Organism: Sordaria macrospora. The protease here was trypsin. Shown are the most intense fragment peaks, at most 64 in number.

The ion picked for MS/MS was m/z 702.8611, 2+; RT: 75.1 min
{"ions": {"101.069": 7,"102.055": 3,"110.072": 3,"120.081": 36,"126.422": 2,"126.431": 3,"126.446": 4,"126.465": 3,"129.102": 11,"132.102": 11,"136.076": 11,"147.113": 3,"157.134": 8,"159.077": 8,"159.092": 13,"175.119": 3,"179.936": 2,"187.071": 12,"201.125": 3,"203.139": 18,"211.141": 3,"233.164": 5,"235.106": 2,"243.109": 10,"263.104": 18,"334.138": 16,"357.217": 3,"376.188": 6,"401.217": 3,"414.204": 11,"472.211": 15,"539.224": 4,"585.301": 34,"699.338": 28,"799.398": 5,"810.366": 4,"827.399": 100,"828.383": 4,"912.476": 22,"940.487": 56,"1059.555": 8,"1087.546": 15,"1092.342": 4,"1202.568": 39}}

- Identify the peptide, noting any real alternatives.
  RADEINQIFDAI
Chance of being right: 99%

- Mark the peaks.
  132.102 (y1), 203.139 (y2), 472.211 (b4), 585.301 (b5), 699.338 (b6), 827.399 (b7), 414.204 (b7++), 940.487 (b8), 1087.546 (b9), 1202.568 (b10), 810.366 (b7-NH3), 1059.555 (a9), 159.077 (int. AD-CO), 187.071 (int. AD), 235.106 (int. FD-CO), 243.109 (int. NQ), 263.104 (int. FD), 334.138 (int. FDA), 376.188 (int. IFD), 101.069 (imm(Q)), 102.055 (imm(E)), 120.081 (imm(F))

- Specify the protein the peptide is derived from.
  Aminopeptidase (SMACR_00380, A0A8S8ZP02), residues 486 to 497.